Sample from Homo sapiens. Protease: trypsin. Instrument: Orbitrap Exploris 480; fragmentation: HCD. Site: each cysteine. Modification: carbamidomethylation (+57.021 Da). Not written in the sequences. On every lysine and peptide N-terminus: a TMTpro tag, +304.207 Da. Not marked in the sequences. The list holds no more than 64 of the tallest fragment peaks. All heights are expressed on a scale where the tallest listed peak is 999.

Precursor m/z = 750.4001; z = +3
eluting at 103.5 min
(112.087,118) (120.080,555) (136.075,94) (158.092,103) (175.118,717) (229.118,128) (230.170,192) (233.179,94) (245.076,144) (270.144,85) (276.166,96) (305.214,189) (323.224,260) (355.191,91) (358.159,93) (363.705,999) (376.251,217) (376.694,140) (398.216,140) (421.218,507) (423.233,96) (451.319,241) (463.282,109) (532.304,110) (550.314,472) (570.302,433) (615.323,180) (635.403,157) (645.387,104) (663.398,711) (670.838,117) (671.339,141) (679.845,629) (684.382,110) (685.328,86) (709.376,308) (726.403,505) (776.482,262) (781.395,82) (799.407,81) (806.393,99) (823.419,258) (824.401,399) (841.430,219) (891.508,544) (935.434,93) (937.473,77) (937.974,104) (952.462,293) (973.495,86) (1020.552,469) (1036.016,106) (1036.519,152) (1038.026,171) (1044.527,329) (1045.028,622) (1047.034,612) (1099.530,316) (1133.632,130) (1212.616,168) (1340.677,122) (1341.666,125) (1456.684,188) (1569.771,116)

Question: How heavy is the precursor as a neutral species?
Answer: With 1.00728 as the proton mass, (m/z − 1.00728) × 3 = 2248.178 Da.

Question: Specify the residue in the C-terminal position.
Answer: Arginine, R.

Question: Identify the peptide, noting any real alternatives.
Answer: ASSIIDELFQDRFFTR
Probability: 0.99

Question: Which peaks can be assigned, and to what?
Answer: 175.118 y(1), 276.166 y(2), 423.233 y(3), 570.302 y(4), 726.403 y(5), 363.705 y(5)++, 841.430 y(6), 421.218 y(6)++, 615.323 y(9)++, 679.845 y(10)++, 937.473 y(15)++, 376.251 b(1), 463.282 b(2), 550.314 b(3), 663.398 b(4), 776.482 b(5), 891.508 b(6), 1020.552 b(7), 1133.632 b(8), 158.092 y(1)-NH3, 709.376 y(5)-NH3, 355.191 y(5)-NH3++, 823.419 y(6)-H2O, 824.401 y(6)-NH3, 952.462 y(7)-NH3, 1099.530 y(8)-NH3, 1212.616 y(9)-NH3, 1340.677 y(10)-H2O, 1341.666 y(10)-NH3, 670.838 y(10)-H2O++, 1456.684 y(11)-NH3, 1569.771 y(12)-NH3, 532.304 b(3)-H2O, 645.387 b(4)-H2O, 635.403 a(4), 229.118 ID internal, 245.076 DE internal, 358.159 IDE internal, 112.087 imm R-NH3, 120.080 imm F, 305.214 cleaved tag, 671.339 y(10)-H2O++ isotope, 937.974 y(15)++ isotope

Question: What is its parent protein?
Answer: Clusterin (CLU, P10909), residues 183 to 198.